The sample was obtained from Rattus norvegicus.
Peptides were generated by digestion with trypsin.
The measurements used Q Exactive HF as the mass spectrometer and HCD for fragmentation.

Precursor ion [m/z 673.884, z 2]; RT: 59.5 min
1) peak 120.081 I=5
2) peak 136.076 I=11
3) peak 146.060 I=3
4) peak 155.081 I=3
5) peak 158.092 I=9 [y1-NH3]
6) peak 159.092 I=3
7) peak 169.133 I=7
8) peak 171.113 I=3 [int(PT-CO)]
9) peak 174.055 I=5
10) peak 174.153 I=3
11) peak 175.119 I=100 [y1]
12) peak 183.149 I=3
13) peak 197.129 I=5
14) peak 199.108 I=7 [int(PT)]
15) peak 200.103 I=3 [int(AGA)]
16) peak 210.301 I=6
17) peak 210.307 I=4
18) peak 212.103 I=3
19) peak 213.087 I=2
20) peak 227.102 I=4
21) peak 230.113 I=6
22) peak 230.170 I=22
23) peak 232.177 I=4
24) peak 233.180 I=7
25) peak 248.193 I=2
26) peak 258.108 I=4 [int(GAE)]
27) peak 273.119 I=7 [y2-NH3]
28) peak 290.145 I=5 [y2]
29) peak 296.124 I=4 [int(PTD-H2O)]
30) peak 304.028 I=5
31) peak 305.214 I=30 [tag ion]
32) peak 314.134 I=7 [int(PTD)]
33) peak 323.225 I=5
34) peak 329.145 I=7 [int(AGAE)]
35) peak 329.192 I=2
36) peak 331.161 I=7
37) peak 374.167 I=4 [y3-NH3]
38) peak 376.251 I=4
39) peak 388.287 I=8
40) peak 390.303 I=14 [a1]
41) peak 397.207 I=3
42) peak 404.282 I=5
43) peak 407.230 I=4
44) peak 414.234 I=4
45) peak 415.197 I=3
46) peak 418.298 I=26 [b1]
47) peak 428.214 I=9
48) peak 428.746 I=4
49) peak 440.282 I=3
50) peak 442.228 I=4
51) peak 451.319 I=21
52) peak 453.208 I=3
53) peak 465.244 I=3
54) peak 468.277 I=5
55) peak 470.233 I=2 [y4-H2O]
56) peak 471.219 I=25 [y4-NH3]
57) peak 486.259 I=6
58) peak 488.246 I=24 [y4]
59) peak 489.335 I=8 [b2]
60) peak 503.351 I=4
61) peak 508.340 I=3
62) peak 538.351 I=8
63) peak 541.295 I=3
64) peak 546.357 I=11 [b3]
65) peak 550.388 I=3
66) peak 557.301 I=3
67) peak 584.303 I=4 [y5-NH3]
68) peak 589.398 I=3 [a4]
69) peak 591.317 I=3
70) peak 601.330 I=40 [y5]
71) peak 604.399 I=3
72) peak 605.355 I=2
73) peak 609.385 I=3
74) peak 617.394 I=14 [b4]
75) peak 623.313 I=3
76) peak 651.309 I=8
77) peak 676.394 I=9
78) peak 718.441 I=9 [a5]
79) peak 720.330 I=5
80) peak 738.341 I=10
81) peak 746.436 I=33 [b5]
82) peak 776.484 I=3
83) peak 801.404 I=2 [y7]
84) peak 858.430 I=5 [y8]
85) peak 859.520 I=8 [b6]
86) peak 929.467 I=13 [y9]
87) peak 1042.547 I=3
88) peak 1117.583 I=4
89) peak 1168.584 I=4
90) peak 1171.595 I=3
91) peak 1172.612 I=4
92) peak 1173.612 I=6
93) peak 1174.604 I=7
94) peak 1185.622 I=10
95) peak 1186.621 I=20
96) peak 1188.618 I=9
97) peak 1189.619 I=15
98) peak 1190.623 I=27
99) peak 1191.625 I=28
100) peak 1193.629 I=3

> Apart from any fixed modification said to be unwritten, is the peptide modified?
Reportable modification: yes; a TMTpro tag on the N-terminus.

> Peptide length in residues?
10 amino acid residues.

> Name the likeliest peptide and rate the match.
  (tmtpro)-LAGAELPTDR, probability 0.99

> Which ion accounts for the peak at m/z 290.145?
The peak at m/z 290.145 is assigned to y2, which represents the last 2 residues (DR), charge 1+.

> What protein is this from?
Steryl-sulfatase (Sts, P15589), residues 409 to 418.

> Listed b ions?
b1, b2, b3, b4, b5 and b6.

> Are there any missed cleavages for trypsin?
No missed cleavages.